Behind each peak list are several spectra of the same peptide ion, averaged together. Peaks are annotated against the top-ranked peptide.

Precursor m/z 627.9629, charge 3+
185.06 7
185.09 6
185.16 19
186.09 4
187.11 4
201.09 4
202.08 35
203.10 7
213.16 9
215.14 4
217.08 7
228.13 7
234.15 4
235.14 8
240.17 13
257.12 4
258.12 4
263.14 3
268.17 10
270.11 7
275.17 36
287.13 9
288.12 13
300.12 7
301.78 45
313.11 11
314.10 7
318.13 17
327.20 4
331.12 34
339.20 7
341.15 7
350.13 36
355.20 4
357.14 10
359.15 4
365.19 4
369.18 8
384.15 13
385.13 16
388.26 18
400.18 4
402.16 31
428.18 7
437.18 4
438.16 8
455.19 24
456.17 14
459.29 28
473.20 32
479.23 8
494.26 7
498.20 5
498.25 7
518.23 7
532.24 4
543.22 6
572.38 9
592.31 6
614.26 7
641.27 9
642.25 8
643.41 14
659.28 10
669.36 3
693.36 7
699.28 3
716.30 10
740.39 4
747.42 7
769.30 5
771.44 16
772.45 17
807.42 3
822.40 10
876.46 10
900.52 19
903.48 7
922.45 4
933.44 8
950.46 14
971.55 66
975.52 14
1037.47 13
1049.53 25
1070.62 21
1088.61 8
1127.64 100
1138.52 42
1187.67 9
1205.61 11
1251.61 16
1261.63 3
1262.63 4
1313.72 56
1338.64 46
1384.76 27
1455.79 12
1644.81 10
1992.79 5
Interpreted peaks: 185.06 b2-NH3, 202.08 b2, 228.13 internal GVA, 275.17 y3, 313.11 b3-H2O, 314.10 b3-NH3, 331.12 b3, 388.26 y4, 400.18 internal AQEA, 459.29 y5, 572.38 y6, 643.41 y7, 772.45 y8, 900.52 y9, 971.55 y10, 1070.62 y11, 1127.64 y12, 1313.72 y13, 1384.76 y14
Hits:
- NSES(ph)AWGVAQEAIAIGAK, probability 0.99
Molecular formula: C78H125N22O30P
Bond coverage: 14 of 17

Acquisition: The sample is from Escherichia coli. Precursor fragmentation: HCD.